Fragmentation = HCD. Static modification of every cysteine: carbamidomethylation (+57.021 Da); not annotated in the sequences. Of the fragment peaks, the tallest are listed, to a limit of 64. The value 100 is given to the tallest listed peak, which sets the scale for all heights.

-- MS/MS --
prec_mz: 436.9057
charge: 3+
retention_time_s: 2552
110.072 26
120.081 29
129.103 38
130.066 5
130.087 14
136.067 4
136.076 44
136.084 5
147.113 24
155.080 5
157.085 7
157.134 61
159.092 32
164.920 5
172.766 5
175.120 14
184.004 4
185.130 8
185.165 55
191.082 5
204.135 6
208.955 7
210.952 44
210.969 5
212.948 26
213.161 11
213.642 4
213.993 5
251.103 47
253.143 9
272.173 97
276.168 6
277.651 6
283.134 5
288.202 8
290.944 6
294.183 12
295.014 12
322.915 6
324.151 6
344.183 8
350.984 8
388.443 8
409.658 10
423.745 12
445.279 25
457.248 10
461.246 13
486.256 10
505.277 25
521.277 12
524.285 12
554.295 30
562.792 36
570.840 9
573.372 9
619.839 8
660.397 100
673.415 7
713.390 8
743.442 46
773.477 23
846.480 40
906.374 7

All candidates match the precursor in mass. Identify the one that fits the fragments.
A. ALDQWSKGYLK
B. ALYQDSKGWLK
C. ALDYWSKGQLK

Answer: C
Matched b and y ions stand at 4 for A, 3 for B and 9 for C.

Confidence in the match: near certain
Interpreted peaks: 129.103 y1-H2O; 130.087 y1-NH3; 136.076 imm. Y; 147.113 y1; 157.134 a2; 159.092 imm. W; 185.130 b2; 423.745 y7²⁺; 445.279 y4; 505.277 y8²⁺; 562.792 y9²⁺; 573.372 y5; 660.397 y6; 846.480 y7